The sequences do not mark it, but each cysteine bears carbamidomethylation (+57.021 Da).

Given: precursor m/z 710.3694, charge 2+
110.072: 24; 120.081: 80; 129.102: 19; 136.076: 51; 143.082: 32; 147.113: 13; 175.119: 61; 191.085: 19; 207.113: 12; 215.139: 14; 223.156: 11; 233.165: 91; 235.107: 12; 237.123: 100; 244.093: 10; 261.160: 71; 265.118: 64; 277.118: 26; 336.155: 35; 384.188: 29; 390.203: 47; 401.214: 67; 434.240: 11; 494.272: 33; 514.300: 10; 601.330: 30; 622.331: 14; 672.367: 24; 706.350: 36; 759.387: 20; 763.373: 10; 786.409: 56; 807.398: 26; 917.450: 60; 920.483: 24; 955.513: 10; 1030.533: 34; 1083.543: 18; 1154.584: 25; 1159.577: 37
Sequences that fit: {"LFELMNASIPER": "99%"}
Modified residues: none
Molecular formula: C63H102N16O19S
Mass error: +1.0 ppm
Bond coverage: 9 of 11
Precursor neutral mass: 1418.724 Da
Peak annotations:
175.119	y1
401.214	y3
514.300	y4
601.330	y5
672.367	y6
786.409	y7
917.450	y8
1030.533	y9
1159.577	y10
261.160	b2
390.203	b3
384.188	y3-NH3
233.165	a2
277.118	int. FE
120.081	imm. F

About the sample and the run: Organisms in this study: Spodoptera frugiperda and Trichoplusia ni. The sample: strain: Sf21; material: cells; extract: tryptic peptides, high pH reversed-phase prefractionated; method: MaxQuant Andromeda peak list, HCD FTMS. The peptides result from digestion with trypsin. Fragment m/z values are singly charged equivalents where a charge could be assigned, and as recorded otherwise.